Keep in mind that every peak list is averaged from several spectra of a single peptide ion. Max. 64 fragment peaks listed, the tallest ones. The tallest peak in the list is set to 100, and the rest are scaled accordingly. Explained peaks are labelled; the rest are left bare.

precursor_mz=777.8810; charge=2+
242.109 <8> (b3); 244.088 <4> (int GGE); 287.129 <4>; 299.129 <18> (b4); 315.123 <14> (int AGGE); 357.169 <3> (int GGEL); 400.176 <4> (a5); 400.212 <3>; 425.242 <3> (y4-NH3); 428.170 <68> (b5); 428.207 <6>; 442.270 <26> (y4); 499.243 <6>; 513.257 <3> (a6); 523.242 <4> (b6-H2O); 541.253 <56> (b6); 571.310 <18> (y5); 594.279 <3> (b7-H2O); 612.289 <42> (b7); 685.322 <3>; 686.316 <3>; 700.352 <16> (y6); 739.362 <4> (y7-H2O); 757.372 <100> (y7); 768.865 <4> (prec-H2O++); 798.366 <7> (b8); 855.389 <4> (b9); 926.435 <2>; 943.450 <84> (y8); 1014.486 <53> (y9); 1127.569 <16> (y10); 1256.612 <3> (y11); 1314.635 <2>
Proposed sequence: [+42.0106]-AAGGELAWGEEPVAR
Conf.: 0.99
Not ruled out: none found
PTMs: acetylation on the N-terminus
Theoretical neutral mass: 1553.7474 Da
Order taken from the database: A1-G3, P12-R15

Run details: The specimen is from Zea mays. The technique used to fragment the peptides was CID.